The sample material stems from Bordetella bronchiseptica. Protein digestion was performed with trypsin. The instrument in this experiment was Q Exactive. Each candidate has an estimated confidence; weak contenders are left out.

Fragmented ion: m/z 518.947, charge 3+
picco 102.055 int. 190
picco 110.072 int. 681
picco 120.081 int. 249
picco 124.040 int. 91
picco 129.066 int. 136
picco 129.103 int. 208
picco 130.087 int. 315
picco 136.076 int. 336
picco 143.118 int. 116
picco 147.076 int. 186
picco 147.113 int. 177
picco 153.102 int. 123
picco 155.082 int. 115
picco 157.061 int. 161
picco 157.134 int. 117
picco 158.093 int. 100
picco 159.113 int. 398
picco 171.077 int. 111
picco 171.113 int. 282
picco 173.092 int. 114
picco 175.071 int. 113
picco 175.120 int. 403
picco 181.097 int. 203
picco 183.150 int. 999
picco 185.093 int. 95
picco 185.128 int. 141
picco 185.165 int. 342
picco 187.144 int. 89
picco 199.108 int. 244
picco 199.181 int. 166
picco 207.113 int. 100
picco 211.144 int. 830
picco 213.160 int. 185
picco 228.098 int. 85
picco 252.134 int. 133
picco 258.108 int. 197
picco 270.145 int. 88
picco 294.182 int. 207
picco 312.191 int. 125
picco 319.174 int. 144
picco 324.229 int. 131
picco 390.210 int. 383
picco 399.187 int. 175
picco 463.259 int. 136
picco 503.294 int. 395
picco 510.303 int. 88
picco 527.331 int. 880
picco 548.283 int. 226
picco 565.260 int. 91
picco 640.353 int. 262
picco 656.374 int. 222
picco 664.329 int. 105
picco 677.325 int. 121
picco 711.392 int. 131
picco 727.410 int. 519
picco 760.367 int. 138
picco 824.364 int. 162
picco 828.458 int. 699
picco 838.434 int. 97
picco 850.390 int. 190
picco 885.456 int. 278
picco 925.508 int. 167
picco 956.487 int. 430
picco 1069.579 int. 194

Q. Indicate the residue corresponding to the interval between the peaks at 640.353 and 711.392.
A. Spacing 71.039 -> alanine (A), residue mass 71.037.

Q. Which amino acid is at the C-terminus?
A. It is arginine (R).

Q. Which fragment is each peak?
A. y1 +R (175.12), y3 +SG (319.17), y4 +A (390.21), y5 +L (503.29), y6 +H (640.35), y7 +A (711.39), y9 +SS (885.46), y10 +A (956.49), y11 +I (1069.58), b2 +SS (175.07), y1-NH3 (158.09), b2-H2O (157.06), b3-H2O (258.11), a2 (147.08), internal-PLI (324.23), immonium H (110.07)

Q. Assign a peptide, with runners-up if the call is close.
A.
  SSTPLIASSAHLASGR	0.99
Probable second peptide in the scan: LPTAEPALAR, 2+, precursor 519.80. Ions: b2 (211.14), b3 (312.19), y5 (527.33), y6 (656.37), y7 (727.41), y8 (828.46), y9 (925.51)